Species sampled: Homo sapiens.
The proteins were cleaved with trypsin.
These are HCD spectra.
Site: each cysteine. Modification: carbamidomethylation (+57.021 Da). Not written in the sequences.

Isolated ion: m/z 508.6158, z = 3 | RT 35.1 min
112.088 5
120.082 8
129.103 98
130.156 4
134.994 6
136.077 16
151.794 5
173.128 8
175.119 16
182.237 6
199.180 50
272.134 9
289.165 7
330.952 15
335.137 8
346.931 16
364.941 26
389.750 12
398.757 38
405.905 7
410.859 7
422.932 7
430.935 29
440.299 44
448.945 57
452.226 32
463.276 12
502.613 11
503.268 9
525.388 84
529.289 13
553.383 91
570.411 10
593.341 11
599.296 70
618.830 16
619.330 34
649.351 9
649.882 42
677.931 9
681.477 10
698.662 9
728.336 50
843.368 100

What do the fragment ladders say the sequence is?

Precursor at m/z 508.6158 and 3+, hence neutral mass 1522.826 Da.

y ions in order from the C-terminus, measured from water plus a proton (19.018):
y1 175.119: +156.101 = R
y2 289.165: +114.046 = N
y3 452.226: +163.061 = Y
y4 599.296: +147.070 = F
y5 728.336: +129.040 = E
y6 843.368: +115.032 = D
Intact peptide (MH+) less the final y ion: 680.46 = a stretch that the mass alone does not identify

Series: b; read from: N-terminus; start: a proton (1.007):
b(n) 440.299: +439.292 = a stretch that the mass alone does not identify
b(n) 553.383: +113.084 = L/I
b(n) 681.477: +128.094 = K

From these steps alone: [gap 439.292]LKDEFYNR. L stands for leucine or isoleucine, which have the same mass.

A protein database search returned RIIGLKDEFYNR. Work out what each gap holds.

- RIIG: calculated 439.291, observed 439.292
The peptide's calculated mass is 1522.826 Da.

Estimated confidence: 0.99
Annotated peaks: y6 at 843.37; b5 at 553.38; a5 at 525.39; y4 at 599.30; y5 at 728.34; b4 at 440.30; b7++ at 398.76; y3 at 452.23; y1 at 175.12; Y immonium at 136.08; b7-H2O++ at 389.75; b8++ at 463.28; prec-H2O+++ at 502.61; b6 at 681.48; y2-NH3 at 272.13; F immonium at 120.08; y2 at 289.17; R-NH3 immonium at 112.09